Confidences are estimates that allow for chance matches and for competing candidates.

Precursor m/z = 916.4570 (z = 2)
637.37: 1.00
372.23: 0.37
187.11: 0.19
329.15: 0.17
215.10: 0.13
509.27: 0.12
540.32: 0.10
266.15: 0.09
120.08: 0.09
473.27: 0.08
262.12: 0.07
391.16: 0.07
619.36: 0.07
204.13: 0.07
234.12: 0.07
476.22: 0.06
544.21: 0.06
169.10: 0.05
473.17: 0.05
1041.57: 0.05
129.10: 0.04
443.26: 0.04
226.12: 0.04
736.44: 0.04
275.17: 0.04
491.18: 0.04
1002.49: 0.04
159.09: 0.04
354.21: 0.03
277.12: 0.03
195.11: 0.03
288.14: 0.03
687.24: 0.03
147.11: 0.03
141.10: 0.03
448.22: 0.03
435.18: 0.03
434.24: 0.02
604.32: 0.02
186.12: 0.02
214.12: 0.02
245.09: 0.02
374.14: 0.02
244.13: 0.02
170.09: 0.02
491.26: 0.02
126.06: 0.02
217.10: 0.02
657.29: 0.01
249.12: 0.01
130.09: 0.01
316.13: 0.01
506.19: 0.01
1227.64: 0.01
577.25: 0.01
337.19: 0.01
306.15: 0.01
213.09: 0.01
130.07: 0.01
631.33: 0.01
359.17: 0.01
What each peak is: 120.08 (immonium F), 129.10 (y1-H2O), 130.09 (y1-NH3), 141.10 (internal PA-CO), 147.11 (y1), 159.09 (immonium W), 169.10 (internal PA), 186.12 (y2-H2O), 187.11 (a2), 195.11 (internal PP), 204.13 (y2), 214.12 (internal VN), 215.10 (b2), 226.12 (internal PAG), 234.12 (internal NF-CO), 249.12 (internal TF), 262.12 (internal NF), 266.15 (internal PPA), 275.17 (y3), 277.12 (internal FE), 288.14 (internal EW-CO), 306.15 (internal GTF), 316.13 (internal EW), 329.15 (b3), 337.19 (internal PAPA), 354.21 (y4-H2O), 372.23 (y4), 391.16 (internal NFE), 434.24 (internal PPAPA), 443.26 (y5), 448.22 (a4), 476.22 (b4), 491.26 (internal PPAPAG), 540.32 (y6), 637.37 (y7), 736.44 (y8), 1041.57 (y11), 1227.64 (y12)
Putative peptide: DVNFEWGTFVPPAPAGK (0.99)
PTMs: none
Theoretical neutral mass: 1830.8941 Da
Precursor error: +2.9 ppm
Matched intensity: 82%
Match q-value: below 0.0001

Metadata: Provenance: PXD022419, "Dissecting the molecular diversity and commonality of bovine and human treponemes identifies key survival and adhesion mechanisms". Experimental condition: material: cell pellet. Proteins were digested with trypsin. Spectrometer: Q Exactive.